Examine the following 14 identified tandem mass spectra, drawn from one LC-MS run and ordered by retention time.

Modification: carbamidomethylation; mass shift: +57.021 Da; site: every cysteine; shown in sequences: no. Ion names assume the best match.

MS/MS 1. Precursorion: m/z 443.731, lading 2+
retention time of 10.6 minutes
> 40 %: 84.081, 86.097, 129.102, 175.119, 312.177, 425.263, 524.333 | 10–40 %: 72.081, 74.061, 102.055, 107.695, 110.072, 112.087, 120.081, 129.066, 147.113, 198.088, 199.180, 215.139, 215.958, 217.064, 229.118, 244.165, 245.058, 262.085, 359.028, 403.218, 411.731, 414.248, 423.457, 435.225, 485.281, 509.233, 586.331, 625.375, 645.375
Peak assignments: 175.119 y1+ | 312.177 y2+ | 425.263 y3+ | 524.333 y4+ | 625.375 y5+ | 262.085 b2+ | 198.088 b2-CH4SO+ | 245.058 b2-NH3+ | 411.731 parent-CH4SO++ | 435.225 parent-NH3++ | 72.081 immonium V | 74.061 immonium T | 86.097 immonium L/I | 110.072 immonium H | 112.087 immonium R-NH3
Ranking:
* M(ox)NTVIHR - 99%
PTMs: oxidation on M1
Elemental formula: C36H63N13O11S
Order taken from the database: M1-N2

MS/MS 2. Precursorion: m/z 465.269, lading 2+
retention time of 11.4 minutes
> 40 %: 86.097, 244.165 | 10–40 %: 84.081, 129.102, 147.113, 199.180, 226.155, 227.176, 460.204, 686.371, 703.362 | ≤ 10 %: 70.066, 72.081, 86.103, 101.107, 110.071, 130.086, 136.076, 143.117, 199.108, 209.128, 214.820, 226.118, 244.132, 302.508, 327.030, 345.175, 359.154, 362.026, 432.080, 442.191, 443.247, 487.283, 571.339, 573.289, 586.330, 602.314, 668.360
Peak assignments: 147.113 y1+ | 244.165 y2+ | 487.283 y4+ | 602.314 y5+ | 703.362 y6+ | 227.176 b2+ | 443.247 b4+ | 571.339 b5+ | 686.371 b6+ | 129.102 y1-H2O+ | 130.086 y1-NH3+ | 226.155 y2-H2O+ | 668.360 b6-H2O+ | 199.180 a2+ | 345.175 TDK internal | 359.154 DKD internal | 460.204 TDKD internal | 70.066 immonium P | 84.081 immonium K-NH3 | 86.097 immonium L/I | 101.107 immonium K
Ranking:
* IITDKDPK - 99%
PTMs: none
Elemental formula: C41H72N10O14
Order taken from the database: none

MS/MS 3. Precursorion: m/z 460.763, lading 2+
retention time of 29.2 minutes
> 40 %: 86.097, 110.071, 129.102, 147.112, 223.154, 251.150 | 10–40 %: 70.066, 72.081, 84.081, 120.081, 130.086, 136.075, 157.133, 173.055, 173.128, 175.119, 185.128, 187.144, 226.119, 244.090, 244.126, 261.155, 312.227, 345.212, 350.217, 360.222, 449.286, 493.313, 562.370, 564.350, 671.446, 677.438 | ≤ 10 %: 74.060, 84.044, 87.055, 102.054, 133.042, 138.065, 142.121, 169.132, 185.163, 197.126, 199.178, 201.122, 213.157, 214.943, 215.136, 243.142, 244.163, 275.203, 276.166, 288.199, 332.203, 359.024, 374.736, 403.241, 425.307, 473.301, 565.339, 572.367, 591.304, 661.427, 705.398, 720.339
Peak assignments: 147.112 y1+ | 275.203 y2+ | 493.313 y4+ | 564.350 y5+ | 677.438 y6+ | 374.736 y7++ | 173.055 b2+ | 244.090 b3+ | 129.102 y1-H2O+ | 130.086 y1-NH3+ | 84.081 immonium K-NH3 | 86.097 immonium L/I | 120.081 immonium F
Ranking:
* DGALAAFKK - 99%
PTMs: none
Elemental formula: C42H69N11O12
Order taken from the database: D1-G2, A6-F7
Another precursor seems to contribute: HLVVLVNK [z=2] - 251.150 b2+ | 261.155 y2+ | 350.217 b3+ | 360.222 y3+ | 449.286 b4+ | 562.370 b5+ | 671.446 y6+

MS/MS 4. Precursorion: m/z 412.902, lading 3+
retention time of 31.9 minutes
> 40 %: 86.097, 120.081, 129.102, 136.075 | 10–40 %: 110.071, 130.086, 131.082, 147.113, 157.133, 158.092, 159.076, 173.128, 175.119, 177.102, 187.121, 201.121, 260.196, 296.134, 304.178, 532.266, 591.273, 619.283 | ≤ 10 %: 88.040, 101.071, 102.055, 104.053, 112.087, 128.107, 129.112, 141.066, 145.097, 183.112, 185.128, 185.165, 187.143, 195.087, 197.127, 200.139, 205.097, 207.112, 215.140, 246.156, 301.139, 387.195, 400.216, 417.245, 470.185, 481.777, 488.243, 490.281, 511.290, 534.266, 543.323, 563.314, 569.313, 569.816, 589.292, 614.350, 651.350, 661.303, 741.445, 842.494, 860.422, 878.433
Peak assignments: 147.113 y1+ | 260.196 y2+ | 741.445 y7+ | 842.494 y8+ | 490.281 y9++ | 569.313 y11++ | 201.121 b2+ | 129.102 y1-H2O+ | 130.086 y1-NH3+ | 183.112 b2-H2O+ | 173.128 a2+ | 296.134 TGH internal | 86.097 immonium L/I | 88.040 immonium D | 110.071 immonium H | 569.816 y11++ isotope
Ranking:
* VTGHTGPVLDIK - 99%
PTMs: none
Elemental formula: C55H93N15O17
Order taken from the database: G6-D10

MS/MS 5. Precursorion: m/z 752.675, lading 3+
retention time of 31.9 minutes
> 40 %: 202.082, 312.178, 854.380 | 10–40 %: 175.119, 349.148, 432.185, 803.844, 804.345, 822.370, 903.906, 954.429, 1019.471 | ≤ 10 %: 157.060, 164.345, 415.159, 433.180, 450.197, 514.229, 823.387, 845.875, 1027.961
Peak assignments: 175.119 y1+ | 312.178 y2+ | 803.844 y13++ | 854.380 y14++ | 903.906 y15++ | 954.429 y16++ | 1027.961 y17++ | 202.082 b2+ | 349.148 b3+ | 450.197 b4+ | 822.370 y14-CH4SO++ | 845.875 y14-NH3++ | 1019.471 y17-NH3++ | 432.185 b4-H2O+ | 433.180 b4-NH3+
Ranking:
* SNFTVTSETTDKEEM(ox)IDHR - 90%
PTMs: oxidation on M15
Elemental formula: C92H146N26O38S
Order taken from the database: S1-N2, S7-D17

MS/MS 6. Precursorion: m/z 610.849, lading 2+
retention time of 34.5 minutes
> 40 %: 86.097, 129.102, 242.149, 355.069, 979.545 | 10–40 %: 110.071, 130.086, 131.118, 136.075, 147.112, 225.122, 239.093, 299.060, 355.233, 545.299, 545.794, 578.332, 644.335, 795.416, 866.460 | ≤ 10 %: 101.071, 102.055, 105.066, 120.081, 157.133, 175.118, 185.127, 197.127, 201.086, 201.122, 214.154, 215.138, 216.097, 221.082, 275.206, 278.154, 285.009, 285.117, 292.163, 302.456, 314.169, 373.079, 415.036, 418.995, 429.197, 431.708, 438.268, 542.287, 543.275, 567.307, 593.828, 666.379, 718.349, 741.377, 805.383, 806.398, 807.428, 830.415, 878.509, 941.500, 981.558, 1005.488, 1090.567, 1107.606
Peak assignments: 147.112 y1+ | 275.206 y2+ | 438.268 y3+ | 567.307 y4+ | 666.379 y5+ | 795.416 y6+ | 866.460 y7+ | 979.545 y8+ | 1107.606 y9+ | 242.149 b2+ | 355.233 b3+ | 129.102 y1-H2O+ | 130.086 y1-NH3+ | 1090.567 y9-NH3+ | 545.299 y9-H2O++ | 545.794 y9-NH3++ | 225.122 b2-NH3+ | 214.154 a2+ | 157.133 IA-CO internal | 185.127 IA internal | 201.086 AE internal | 292.163 YK internal | 314.169 IAE internal | 429.197 AEVE internal | 86.097 immonium L/I | 101.071 immonium Q | 102.055 immonium E | 136.075 immonium Y
Ranking:
* IQIAEVEYKK - 99%
PTMs: none
Elemental formula: C56H93N13O17
Order taken from the database: none

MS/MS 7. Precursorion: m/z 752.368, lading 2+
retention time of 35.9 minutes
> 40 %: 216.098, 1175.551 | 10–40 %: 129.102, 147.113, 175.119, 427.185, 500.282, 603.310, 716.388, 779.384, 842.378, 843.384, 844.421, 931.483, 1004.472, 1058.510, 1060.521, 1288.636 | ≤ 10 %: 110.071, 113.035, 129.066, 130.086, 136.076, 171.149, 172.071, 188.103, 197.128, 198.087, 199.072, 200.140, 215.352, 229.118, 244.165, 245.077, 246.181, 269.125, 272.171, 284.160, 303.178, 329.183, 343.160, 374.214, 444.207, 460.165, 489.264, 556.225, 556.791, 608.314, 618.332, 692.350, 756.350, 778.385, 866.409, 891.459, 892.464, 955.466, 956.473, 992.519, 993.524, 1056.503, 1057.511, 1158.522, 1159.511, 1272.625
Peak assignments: 147.113 y1+ | 246.181 y2+ | 489.264 y4+ | 603.310 y5+ | 716.388 y6+ | 931.483 y8+ | 1060.521 y9+ | 1175.551 y10+ | 1288.636 y11+ | 216.098 b2+ | 329.183 b3+ | 444.207 b4+ | 129.102 y1-H2O+ | 130.086 y1-NH3+ | 1158.522 y10-NH3+ | 198.087 b2-H2O+ | 199.072 b2-NH3+ | 427.185 b4-NH3+ | 556.225 b5-NH3+ | 188.103 a2+ | 229.118 ID internal | 245.077 DE internal | 343.160 NID internal | 460.165 DESQ internal
Ranking:
* TNIDESQINNEVK - 99%
PTMs: none
Elemental formula: C61H102N18O26
Order taken from the database: T1-N2, S6-Q7, N10-E11
Another precursor seems to contribute: AGTGSATLSM(ox)AYAGAR [z=2] - 129.066 b2+ | 175.119 y1+ | 303.178 y3+ | 374.214 y4+ | 608.314 y6+ | 842.378 y8+ | 955.466 y9+

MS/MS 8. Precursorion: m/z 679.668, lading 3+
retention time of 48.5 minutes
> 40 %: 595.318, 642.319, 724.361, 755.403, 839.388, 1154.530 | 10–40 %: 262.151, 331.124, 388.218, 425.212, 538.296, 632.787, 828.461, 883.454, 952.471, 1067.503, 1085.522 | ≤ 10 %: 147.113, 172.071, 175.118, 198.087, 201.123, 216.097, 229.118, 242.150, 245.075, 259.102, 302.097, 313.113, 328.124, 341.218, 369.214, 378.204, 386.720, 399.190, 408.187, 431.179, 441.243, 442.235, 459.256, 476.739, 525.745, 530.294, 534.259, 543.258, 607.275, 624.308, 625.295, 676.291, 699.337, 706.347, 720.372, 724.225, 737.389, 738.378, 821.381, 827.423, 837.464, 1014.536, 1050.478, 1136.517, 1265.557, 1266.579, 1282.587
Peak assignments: 175.118 y1+ | 262.151 y2+ | 425.212 y3+ | 538.296 y4+ | 595.318 y5+ | 724.361 y6+ | 839.388 y7+ | 952.471 y8+ | 476.739 y8++ | 1067.503 y9+ | 1154.530 y10+ | 1282.587 y11+ | 172.071 b2+ | 259.102 b3+ | 642.319 b7+ | 755.403 b8+ | 378.204 b8++ | 883.454 b9+ | 442.235 b9++ | 1085.522 b11+ | 543.258 b11++ | 408.187 y3-NH3+ | 706.347 y6-H2O+ | 821.381 y7-H2O+ | 1050.478 y9-NH3+ | 525.745 y9-NH3++ | 1136.517 y10-H2O+ | 1265.557 y11-NH3+ | 632.787 y11-H2O++ | 624.308 b7-H2O+ | 625.295 b7-NH3+ | 737.389 b8-H2O+ | 738.378 b8-NH3+ | 198.087 QS-H2O internal | 201.123 DI-CO internal | 216.097 QS internal | 229.118 DI internal | 242.150 IQ internal | 245.075 DE internal | 302.097 DEG internal | 313.113 QSD-H2O internal | 331.124 QSD internal | 369.214 PSAI internal | 431.179 SDID internal
Ranking:
* NGSKPSAIQSDIDEGLYSR - 99%
PTMs: none
Elemental formula: C85H137N25O33
Order taken from the database: N1-G2, K4-A7
Another precursor seems to contribute: GSNSWANLAAPSGK [z=2] - 147.113 y1+ | 388.218 y4+ | 459.256 y5+ | 530.294 y6+ | 828.461 y9+ | 1014.536 y10+

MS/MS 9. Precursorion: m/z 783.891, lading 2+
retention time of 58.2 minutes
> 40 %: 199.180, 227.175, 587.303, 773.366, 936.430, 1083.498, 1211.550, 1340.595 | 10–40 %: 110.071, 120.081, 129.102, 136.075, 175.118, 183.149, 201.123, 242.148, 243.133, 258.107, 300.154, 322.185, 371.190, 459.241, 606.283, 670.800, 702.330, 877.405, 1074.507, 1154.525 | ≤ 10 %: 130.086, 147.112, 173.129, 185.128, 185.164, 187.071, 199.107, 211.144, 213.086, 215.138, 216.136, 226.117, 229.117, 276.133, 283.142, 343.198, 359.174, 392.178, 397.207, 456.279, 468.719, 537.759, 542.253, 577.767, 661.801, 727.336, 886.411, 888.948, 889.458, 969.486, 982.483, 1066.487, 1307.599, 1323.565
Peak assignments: 175.118 y1+ | 322.185 y2+ | 459.241 y3+ | 587.303 y4+ | 702.330 y5+ | 773.366 y6+ | 936.430 y7+ | 468.719 y7++ | 1083.498 y8+ | 542.253 y8++ | 1154.525 y9+ | 577.767 y9++ | 1211.550 y10+ | 606.283 y10++ | 1340.595 y11+ | 670.800 y11++ | 727.336 y12++ | 227.175 b2+ | 1323.565 y11-NH3+ | 661.801 y11-H2O++ | 199.180 a2+ | 187.071 EG internal | 215.138 LE-CO internal | 243.133 LE internal | 258.107 EGA internal | 276.133 GAF internal | 300.154 LEG internal | 371.190 LEGA internal | 110.071 immonium H | 120.081 immonium F | 136.075 immonium Y
Ranking:
* LLEGAFYADQHFR - 99%
PTMs: none
Elemental formula: C73H103N19O20
Order taken from the database: none

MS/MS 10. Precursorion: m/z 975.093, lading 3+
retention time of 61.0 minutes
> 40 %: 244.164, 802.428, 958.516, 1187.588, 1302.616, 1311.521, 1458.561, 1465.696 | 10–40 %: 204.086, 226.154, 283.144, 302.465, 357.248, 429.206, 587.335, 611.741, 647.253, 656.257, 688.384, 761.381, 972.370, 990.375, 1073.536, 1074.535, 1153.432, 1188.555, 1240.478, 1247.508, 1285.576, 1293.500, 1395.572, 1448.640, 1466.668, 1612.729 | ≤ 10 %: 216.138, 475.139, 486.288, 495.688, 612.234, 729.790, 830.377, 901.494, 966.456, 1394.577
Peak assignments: 244.164 y2+ | 357.248 y3+ | 486.288 y4+ | 587.335 y5+ | 688.384 y6+ | 802.428 y7+ | 901.494 y8+ | 958.516 y9+ | 1073.536 y10+ | 1187.588 y11+ | 1302.616 y12+ | 1465.696 y13+ | 1612.729 y14+ | 429.206 b4+ | 990.375 b9+ | 495.688 b9++ | 1153.432 b10+ | 1240.478 b11+ | 1311.521 b12+ | 656.257 b12++ | 1458.561 b13+ | 729.790 b13++ | 226.154 y2-H2O+ | 1285.576 y12-NH3+ | 1448.640 y13-NH3+ | 972.370 b9-H2O+ | 611.741 b11-H2O++ | 612.234 b11-NH3++ | 1247.508 b12-CH4SO+ | 1293.500 b12-H2O+ | 647.253 b12-H2O++ | 1394.577 b13-CH4SO+ | 1395.572 b13-CH4SO+ isotope
Ranking:
* KGQDPDM(ox)DSYSAFYDNDGVNTTELPK - 99%
PTMs: oxidation on M7
Elemental formula: C124H183N31O49S
Order taken from the database: K1-D4, P5-S9, P25-K26

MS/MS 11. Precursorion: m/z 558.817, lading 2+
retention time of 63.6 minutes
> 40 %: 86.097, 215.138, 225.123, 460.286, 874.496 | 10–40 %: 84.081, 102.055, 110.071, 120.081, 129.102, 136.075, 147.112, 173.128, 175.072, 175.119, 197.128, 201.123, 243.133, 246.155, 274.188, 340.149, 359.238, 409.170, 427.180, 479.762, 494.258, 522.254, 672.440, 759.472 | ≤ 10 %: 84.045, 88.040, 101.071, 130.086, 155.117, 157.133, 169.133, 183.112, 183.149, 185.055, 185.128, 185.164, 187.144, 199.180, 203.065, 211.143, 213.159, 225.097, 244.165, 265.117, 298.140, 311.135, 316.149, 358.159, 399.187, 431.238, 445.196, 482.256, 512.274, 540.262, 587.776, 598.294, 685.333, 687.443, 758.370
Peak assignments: 175.119 y1+ | 246.155 y2+ | 359.238 y3+ | 460.286 y4+ | 672.440 y6+ | 759.472 y7+ | 874.496 y8+ | 243.133 b2+ | 358.159 b3+ | 445.196 b4+ | 225.123 b2-H2O+ | 340.149 b3-H2O+ | 427.180 b4-H2O+ | 540.262 b5-H2O+ | 102.055 a1+ | 215.138 a2+ | 157.133 IA-CO internal | 173.128 SL-CO internal | 175.072 DS-CO internal | 183.112 SL-H2O internal | 185.055 DS-H2O internal | 185.128 IA internal | 185.164 LV-CO internal | 201.123 SL internal | 203.065 DS internal | 213.159 LV internal | 298.140 LDS-H2O internal | 316.149 LDS internal | 84.045 immonium E-H2O | 86.097 immonium L/I | 88.040 immonium D
Ranking:
* ELDSLVTIAR - 99%
PTMs: none
Elemental formula: C48H85N13O17
Order taken from the database: E1-L2, L5-V6

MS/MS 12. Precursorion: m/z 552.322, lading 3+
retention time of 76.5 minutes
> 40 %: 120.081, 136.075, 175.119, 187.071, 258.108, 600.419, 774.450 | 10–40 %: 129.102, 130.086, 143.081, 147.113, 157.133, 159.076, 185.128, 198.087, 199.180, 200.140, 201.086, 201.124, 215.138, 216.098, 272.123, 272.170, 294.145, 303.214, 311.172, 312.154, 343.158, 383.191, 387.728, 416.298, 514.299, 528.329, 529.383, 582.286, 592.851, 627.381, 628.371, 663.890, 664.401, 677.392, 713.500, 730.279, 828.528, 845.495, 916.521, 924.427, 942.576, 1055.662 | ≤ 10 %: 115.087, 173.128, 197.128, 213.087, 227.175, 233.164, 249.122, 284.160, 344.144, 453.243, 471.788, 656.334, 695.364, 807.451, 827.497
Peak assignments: 175.119 y1+ | 303.214 y2+ | 416.298 y3+ | 529.383 y4+ | 600.419 y5+ | 713.500 y6+ | 828.528 y7+ | 942.576 y8+ | 471.788 y8++ | 1055.662 y9+ | 528.329 y9++ | 592.851 y10++ | 628.371 y11++ | 663.890 y12++ | 216.098 b2+ | 200.140 y3-NH3++ | 198.087 b2-H2O+ | 311.172 b3-H2O+ | 312.154 b3-NH3+ | 383.191 b4-NH3+ | 453.243 b5-H2O+ | 582.286 b6-H2O+ | 695.364 b7-H2O+ | 272.123 AAE internal | 343.158 LND internal
Ranking:
* QSIAAELNDLAILKR - 99%
PTMs: none
Elemental formula: C72H127N21O23
Order taken from the database: Q1-S2

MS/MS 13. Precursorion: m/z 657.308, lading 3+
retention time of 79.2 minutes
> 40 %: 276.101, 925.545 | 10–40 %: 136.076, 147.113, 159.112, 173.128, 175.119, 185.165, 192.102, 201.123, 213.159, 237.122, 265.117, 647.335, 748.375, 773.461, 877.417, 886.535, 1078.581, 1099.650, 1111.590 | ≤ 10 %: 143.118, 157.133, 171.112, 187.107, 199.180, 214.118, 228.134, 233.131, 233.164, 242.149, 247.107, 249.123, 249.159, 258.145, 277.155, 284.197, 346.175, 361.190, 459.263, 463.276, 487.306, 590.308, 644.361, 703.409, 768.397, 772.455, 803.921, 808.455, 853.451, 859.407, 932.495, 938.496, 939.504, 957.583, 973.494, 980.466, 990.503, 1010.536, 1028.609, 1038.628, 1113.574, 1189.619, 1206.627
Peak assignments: 175.119 y1+ | 459.263 y4+ | 590.308 y5+ | 647.335 y6+ | 748.375 y7+ | 877.417 y8+ | 990.503 y9+ | 187.107 b2+ | 859.407 y8-H2O+ | 159.112 a2+
Ranking:
* SVEM(ox)LEQM(ox)IETGMNVAR - 99%
PTMs: oxidation on M4 and oxidation on M8
Elemental formula: C79H136N22O30S3
Order taken from the database: S1-V2, E3-M8, N14-A16

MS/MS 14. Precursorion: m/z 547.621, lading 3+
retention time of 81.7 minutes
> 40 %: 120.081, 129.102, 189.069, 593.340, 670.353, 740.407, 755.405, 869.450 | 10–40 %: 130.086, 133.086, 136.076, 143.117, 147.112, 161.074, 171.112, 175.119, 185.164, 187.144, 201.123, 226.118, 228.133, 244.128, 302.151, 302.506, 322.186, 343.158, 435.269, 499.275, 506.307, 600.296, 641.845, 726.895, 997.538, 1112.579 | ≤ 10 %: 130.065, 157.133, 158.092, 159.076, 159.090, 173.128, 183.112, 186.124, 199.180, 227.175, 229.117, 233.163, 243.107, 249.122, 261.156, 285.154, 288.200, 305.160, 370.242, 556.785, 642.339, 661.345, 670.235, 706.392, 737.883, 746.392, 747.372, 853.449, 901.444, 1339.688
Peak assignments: 175.119 y1+ | 322.186 y2+ | 435.269 y3+ | 506.307 y4+ | 593.340 y5+ | 740.407 y6+ | 869.450 y7+ | 997.538 y8+ | 499.275 y8++ | 1112.579 y9+ | 556.785 y9++ | 641.845 y11++ | 1339.688 y12+ | 670.353 y12++ | 726.895 y13++ | 755.405 y14++ | 189.069 b2+ | 302.151 b3+ | 901.444 b9+ | 158.092 y1-NH3+ | 305.160 y2-NH3+ | 661.345 y12-H2O++ | 161.074 a2+ | 143.117 GI-CO internal | 159.076 SA internal | 171.112 GI internal | 201.123 LD-CO internal | 228.133 GIG internal | 229.117 LD internal | 244.128 DK internal | 285.154 GIGG internal | 343.158 GGLD internal | 120.081 immonium F
Ranking:
* MGIGGLDKEFSAIFR - 99%
PTMs: none
Elemental formula: C74H117N19O21S
Order taken from the database: G5-L6

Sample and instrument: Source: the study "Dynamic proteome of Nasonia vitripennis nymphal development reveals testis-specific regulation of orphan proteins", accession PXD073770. The sample originates from Nasonia vitripennis. The peptides result from digestion with trypsin. Source instrument: Q Exactive HF.